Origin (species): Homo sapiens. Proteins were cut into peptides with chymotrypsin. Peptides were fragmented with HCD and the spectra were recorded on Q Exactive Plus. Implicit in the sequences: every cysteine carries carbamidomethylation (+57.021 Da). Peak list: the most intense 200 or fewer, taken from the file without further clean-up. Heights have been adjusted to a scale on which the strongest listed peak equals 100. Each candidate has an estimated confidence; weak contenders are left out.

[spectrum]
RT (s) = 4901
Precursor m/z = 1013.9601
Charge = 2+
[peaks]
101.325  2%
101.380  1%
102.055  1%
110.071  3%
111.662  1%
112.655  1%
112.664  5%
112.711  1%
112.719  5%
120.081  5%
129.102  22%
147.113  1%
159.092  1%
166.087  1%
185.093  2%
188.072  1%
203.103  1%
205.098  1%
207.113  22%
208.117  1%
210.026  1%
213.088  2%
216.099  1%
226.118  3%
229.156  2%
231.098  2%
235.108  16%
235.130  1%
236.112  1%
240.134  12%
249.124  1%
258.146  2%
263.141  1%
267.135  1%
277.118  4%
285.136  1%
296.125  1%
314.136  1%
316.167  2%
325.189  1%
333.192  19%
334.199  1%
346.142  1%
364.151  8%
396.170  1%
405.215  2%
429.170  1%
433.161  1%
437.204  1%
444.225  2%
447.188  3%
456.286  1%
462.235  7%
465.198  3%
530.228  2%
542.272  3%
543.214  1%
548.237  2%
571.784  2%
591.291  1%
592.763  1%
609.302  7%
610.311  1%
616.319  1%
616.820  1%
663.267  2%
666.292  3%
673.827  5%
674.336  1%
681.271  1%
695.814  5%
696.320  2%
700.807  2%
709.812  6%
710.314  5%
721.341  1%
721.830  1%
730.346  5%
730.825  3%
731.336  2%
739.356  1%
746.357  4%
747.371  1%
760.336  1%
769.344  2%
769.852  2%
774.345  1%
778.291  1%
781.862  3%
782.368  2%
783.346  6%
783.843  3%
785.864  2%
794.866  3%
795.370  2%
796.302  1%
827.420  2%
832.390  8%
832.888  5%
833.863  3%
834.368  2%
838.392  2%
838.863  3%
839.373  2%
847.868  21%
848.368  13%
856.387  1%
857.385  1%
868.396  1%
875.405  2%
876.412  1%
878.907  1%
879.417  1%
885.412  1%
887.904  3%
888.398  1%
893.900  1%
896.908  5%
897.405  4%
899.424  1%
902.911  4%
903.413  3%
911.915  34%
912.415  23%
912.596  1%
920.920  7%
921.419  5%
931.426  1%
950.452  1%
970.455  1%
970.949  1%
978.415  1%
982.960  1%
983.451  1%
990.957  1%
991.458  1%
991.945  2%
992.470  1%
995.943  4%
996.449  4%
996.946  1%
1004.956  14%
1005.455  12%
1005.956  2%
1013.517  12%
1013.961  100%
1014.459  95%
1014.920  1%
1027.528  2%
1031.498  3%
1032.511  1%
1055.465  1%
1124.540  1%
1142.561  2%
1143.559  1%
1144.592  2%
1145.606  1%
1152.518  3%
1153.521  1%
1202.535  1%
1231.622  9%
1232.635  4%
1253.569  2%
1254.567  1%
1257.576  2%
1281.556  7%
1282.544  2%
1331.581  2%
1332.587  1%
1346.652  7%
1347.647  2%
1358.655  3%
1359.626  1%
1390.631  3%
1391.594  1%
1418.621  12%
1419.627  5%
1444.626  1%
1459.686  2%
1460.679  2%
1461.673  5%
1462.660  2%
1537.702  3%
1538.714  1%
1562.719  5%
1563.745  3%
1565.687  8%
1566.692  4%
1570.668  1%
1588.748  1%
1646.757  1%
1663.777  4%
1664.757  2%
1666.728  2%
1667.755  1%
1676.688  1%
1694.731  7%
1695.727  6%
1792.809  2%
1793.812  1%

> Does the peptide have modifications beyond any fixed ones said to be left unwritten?
No, none to report.

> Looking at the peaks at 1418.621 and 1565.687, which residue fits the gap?
The residue mass of phenylalanine (F) is 147.068, which matches the gap of 147.066.

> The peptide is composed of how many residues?
It contains 16 residues.

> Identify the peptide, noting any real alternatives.
SFETTDDSLREHFEKW
Match confidence: 0.99

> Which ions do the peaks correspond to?
1013.961 precursor 2+
1014.459 precursor 2+ iso1
911.915 b15 2+
912.415 b15 2+ iso1
207.113 a2
847.868 b14 2+
333.192 y2
235.108 b2
1004.956 precursor-H2O 2+
848.368 b14 2+ iso1
1005.455 precursor-H2O 2+ iso1
1418.621 b12
240.134 int. EK-H2O
1231.622 y9
364.151 b3
1565.687 b13
832.390 y13 2+
1694.731 b14
609.302 y4
1281.556 b11
462.235 y3
1346.652 y10
1695.727 b14 iso1
783.346 b13 2+
709.812 b12 2+
1461.673 y11
710.314 b12 2+ iso1
1562.719 y12
896.908 y14 2+
1419.627 b12 iso1
120.081 imm(F)
832.888 y13 2+ iso1
673.827 y10 2+
746.357 y5
1566.692 b13 iso1
1663.777 y13
902.911 b15-H2O 2+
1232.635 y9 iso1
277.118 int. FE
897.405 y14 2+ iso1
1031.498 y7
903.413 b15-H2O 2+ iso1
838.863 b14-H2O 2+
1152.518 b10
465.198 b4
887.904 y14-H2O 2+
783.843 b13 2+ iso1
1390.631 a12
447.188 b4-H2O
781.862 y12 2+
542.272 int. HFEK
110.071 imm(H)
444.225 y3-H2O
1347.647 y10 iso1
663.267 b6-H2O
405.215 int. FEK
1253.569 a11
316.167 y2-NH3
213.088 int. ET-H2O
258.146 int. EK
231.098 int. ET
875.405 y6
1005.956 precursor-H2O 2+ iso2
185.093 int. TT-H2O
548.237 b5-H2O
1666.728 a14
782.368 y12 2+ iso1
1792.809 y14
731.336 y11 2+
700.807 b12-H2O 2+
1144.592 y8
205.098 y1
616.319 y9 2+
774.345 b13-H2O 2+
970.455 y15 2+
796.302 b7
1153.521 b10 iso1
616.820 y9 2+ iso1
236.112 b2 iso1
159.092 imm(W)
681.271 b6
610.311 y4 iso1
203.103 int. TT
970.949 y15 2+ iso1
285.136 int. HF
102.055 imm(E)
249.124 int. FE-CO
876.412 y6 iso1
208.117 a2 iso1
1646.757 y13-NH3
437.204 a4
978.415 b9-H2O
346.142 b3-H2O
1793.812 y14 iso1
778.291 b7-H2O
1254.567 a11 iso1
591.291 y4-H2O

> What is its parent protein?
Heterogeneous nuclear ribonucleoprotein A3 (HNRNPA3, P51991), residues 43 to 58.

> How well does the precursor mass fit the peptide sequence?
Against the calculated m/z of 1013.9607, the error is -0.6 ppm.